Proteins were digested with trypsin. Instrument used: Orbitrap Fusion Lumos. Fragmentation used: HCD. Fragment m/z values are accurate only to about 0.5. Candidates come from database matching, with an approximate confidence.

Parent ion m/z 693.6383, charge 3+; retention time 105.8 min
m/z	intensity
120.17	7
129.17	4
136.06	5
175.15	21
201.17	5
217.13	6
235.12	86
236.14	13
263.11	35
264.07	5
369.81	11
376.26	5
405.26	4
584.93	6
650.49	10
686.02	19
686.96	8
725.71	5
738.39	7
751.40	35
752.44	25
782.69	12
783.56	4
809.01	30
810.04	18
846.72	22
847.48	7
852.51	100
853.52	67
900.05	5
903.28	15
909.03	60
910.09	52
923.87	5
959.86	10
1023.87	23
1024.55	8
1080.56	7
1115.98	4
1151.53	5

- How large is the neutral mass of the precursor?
  2077.893 Da. Working: subtract the proton mass 1.00728 from the m/z, then multiply by 3.

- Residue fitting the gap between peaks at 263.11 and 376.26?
  The separation is 113.15, consistent with leucine or isoleucine (L/I) at residue mass 113.08.

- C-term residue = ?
  Arginine (R)

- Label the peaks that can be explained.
  175.15: y1 +R, 738.39: y5, 369.81: y5++, 584.93: y9++, 650.49: y10++ +M, 686.02: y11++ +A, 751.40: y12++ +M, 809.01: y13++ +D, 852.51: y14++ +S, 909.03: y15++ +L, 263.11: b2 +DF, 376.26: b3 +L, 1151.53: y9-NH3, 900.05: y15-H2O++, 235.12: a2, 120.17: immonium F

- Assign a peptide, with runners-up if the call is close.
  DFLSDMAMSEVDRFMER (99%)

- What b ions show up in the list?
  b2 and b3.

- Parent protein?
  Ras/Rap GTPase-activating protein SynGAP (Syngap1, F6SEU4), residues 463 to 479.

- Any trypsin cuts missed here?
  1 left uncut: after R13.

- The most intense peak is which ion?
  m/z 852.51 is labelled y14++, which refers to the last 14 residues (SDMAMSEVDRFMER), charge 2+.